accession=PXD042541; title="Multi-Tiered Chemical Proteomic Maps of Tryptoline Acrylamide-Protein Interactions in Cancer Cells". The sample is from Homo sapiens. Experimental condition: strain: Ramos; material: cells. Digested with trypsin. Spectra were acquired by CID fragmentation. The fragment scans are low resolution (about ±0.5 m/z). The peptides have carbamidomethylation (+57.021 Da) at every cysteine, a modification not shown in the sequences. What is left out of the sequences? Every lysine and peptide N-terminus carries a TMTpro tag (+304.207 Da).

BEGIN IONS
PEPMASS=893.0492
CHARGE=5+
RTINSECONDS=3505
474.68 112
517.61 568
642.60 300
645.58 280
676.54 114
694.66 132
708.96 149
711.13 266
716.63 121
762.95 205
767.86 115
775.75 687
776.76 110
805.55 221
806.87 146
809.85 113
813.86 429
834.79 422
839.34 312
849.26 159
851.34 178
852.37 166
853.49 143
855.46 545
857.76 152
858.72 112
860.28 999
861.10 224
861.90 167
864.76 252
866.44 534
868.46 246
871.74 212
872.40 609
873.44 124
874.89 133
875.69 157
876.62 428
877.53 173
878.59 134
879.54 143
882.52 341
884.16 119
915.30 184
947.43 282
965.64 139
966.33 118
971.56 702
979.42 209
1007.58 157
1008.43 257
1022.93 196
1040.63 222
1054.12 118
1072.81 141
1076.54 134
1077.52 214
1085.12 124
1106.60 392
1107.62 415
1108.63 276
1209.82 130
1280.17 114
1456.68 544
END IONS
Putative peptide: RPPNSVVTQHEPAGQN(+0.98)EKPVGSFWTTMAEEDEQR, outside chance, 25%; else R(+0.98)PPNSVVTQHEPAGQNEKPVGSFWTTMAEEDEQR, outside chance, 20%; else RPPN(+0.98)SVVTQHEPAGQNEKPVGSFWTTMAEEDEQR, outside chance, 15%; else RPPNSVVTQ(+0.98)HEPAGQNEKPVGSFWTTMAEEDEQR, outside chance, 5%
The site of the modification is ambiguous.
Fragment assignments (top candidate): 642.60: b9^2; 711.13: b10^2; 716.63: b17^3; 775.75: b11^2; 805.55: y6; 876.62: y7; 877.53: y7 isotope; 971.56: y23^3; 1007.58: y8; 1085.12: b24^3; 1280.17: y19^2; 1456.68: y23^2